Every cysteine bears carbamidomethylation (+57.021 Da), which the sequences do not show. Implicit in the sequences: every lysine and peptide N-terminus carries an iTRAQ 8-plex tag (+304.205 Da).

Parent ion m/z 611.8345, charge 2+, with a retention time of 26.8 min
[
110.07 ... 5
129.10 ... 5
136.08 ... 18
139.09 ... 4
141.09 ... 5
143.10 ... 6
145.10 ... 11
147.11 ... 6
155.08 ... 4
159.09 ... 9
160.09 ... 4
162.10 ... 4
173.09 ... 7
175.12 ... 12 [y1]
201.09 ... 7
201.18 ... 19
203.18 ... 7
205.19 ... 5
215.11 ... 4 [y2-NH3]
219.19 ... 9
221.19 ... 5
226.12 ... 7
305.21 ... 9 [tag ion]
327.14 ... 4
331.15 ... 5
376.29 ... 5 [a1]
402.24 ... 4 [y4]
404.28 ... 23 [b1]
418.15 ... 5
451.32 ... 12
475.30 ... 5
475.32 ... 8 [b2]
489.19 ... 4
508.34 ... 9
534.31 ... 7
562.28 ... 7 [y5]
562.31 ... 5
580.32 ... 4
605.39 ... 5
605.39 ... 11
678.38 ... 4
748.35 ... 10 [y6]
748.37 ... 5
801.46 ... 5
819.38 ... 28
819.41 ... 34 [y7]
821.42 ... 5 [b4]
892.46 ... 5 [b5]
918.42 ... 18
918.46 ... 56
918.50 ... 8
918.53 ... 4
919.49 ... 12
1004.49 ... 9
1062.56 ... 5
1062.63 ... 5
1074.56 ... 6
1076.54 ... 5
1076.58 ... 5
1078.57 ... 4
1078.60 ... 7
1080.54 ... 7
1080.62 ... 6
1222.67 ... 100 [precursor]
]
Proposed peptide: VAWCAVGR (0.99)
PTMs: only the fixed ones
Molecular formula: C47[13C]7H87N16[15N]O13S
Matched intensity: 35%
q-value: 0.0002
Protein match: Lactotransferrin (LTF, A0ABI7ZHK1)
Residues: 364-371

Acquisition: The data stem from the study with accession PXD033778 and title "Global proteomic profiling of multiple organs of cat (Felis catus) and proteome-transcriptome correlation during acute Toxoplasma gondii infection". This sample is of Felis catus origin. The sample: time: 7 days post-infection. Proteins were digested with trypsin. Acquisition instrument: TripleTOF 5600.